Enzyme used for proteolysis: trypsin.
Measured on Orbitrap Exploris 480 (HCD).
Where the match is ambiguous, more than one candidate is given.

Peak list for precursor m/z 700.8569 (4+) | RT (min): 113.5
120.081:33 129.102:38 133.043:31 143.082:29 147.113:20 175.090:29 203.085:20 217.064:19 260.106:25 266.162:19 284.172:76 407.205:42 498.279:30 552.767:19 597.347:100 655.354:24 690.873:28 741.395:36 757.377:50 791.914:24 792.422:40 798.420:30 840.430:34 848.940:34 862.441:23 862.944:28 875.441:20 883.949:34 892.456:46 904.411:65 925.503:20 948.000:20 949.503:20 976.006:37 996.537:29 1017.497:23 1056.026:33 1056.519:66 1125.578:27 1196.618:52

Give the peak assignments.
y1-18	129.102
Imm-C(cam)	133.043
b1	143.082
y1	147.113
int(VC[+57.0215])	260.106
y2-18	266.162
y2	284.172
b4	498.279
b9(2+)	552.767
b5	597.347
y11(2+)	655.354
y12(2+)	690.873
y13(2+)	741.395
b6	757.377
y14(2+)	791.914
y14(2+)+i	792.422
y15-17(2+)	840.430
y15(2+)	848.940
y16-17(2+)	883.949
y16(2+)	892.456
b7	904.411
y7	925.503
y8	996.537
b8	1017.497
y9	1125.578
y10	1196.618

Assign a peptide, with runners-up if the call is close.
[+43.0058]-VQRAVC[+57.0215]M[+15.9949]LSNTTAIAEAWARLDHK
Conf.: 85%
Lower-ranked matches: none of these (15%)